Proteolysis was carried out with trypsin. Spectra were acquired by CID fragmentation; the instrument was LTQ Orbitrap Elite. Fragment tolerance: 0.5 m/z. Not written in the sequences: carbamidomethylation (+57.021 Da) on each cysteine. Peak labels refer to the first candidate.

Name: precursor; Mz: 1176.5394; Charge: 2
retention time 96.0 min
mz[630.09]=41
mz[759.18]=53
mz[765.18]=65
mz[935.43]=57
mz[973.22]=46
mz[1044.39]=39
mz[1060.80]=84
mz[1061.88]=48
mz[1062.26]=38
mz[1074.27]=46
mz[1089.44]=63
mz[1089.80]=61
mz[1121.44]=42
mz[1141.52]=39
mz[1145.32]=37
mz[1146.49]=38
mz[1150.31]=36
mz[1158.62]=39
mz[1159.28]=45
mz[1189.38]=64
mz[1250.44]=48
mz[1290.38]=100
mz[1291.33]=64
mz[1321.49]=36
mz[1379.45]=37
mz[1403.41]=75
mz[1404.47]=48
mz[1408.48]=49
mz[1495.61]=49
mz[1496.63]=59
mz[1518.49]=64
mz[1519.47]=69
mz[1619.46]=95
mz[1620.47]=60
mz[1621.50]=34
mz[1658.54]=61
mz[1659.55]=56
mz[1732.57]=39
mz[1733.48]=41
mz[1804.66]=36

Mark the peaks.
mz,ion
630.09,y4
759.18,y5
973.22,y7
1074.27,y8
1189.38,y9
1290.38,y10
1403.41,y11
1518.49,y12
1619.46,y13
1732.57,y14
1062.26,b10
1379.45,b13
1044.39,b10-H2O
1291.33,y10 isotope
1404.47,y11 isotope
1519.47,y12 isotope
1620.47,y13 isotope
1733.48,y14 isotope

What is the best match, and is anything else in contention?
- GNITYALTDLTDTDVEEYYR 90%

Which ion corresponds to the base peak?
The peak at m/z 1290.38 belongs to y10, i.e. the last 10 residues (TDTDVEEYYR), charge 1+.

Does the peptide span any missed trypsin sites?
The peptide contains none.